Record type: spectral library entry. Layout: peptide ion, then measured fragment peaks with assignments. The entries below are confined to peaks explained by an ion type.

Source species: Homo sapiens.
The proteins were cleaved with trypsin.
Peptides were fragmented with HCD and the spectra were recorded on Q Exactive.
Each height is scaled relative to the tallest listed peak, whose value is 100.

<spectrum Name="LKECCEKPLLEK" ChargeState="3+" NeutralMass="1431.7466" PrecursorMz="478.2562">
<Mz>102.056 129.103 130.087 147.113 242.187 258.145 276.155 300.193 371.229 389.241 440.562 453.272 472.583 502.324 531.771 581.369 587.287 596.293 599.379 651.826 660.341 706.287 727.477 834.381 1062.535</Mz>
<intensity>2.2 100.0 11.6 17.2 8.6 6.1 5.2 14.4 4.3 4.1 2.3 3.6 1.8 1.9 4.8 1.9 13.6 23.0 31.0 3.8 20.9 3.9 4.0 4.2 1.9</intensity>
<assignment>"Imm-E" "y1-H2O" "y1-NH3" "y1" "b2" "y2-H2O" "y2" "y5++" "b3" "y3" "y11+++" "internal-PLLE" "parent-NH3+++" "y4" "y9++" "y5-H2O" "y10-H2O++" "y10++" "y5" "y11-NH3++" "y11++" "b6" "y6" "b7" "y9"</assignment>
</spectrum>
Estimated confidence: very high, 99%

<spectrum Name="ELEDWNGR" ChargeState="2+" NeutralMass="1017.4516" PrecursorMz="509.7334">
<Mz>102.055 159.092 175.119 215.138 225.123 227.066 232.140 243.133 245.076 329.157 346.182 354.164 532.260 647.288 758.321 776.330</Mz>
<intensity>47.2 25.9 11.2 82.5 54.2 8.5 47.1 34.0 18.7 6.0 60.9 9.9 62.5 100.0 27.6 97.2</intensity>
<assignment>"a1" "Imm-W" "y1" "a2" "b2-H2O" "internal-ED-H2O" "y2" "b2" "internal-ED" "y3-NH3" "y3" "b3-H2O" "y4" "y5" "y6-H2O" "y6"</assignment>
</spectrum>
Estimated confidence: very high, 99%

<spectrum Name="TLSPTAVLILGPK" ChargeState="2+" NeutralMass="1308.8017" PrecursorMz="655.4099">
<Mz>129.102 187.144 215.139 301.190 302.173 369.214 381.254 414.273 447.297 504.828 527.358 539.338 548.347 640.433 739.501 810.542 911.597 1008.653 1095.681</Mz>
<intensity>5.1 100.0 61.8 6.4 22.8 5.4 6.6 7.4 20.2 73.8 10.2 35.1 17.4 16.0 21.1 25.2 22.6 60.0 60.4</intensity>
<assignment>"y1-H2O" "a2" "b2" "y3" "b3" "internal-PTAV" "internal-ILGP" "y4" "y9-H2O++" "y10++" "y5" "y11-H2O++" "y11++" "y6" "y7" "y8" "y9" "y10" "y11"</assignment>
</spectrum>
Estimated confidence: very high, 99%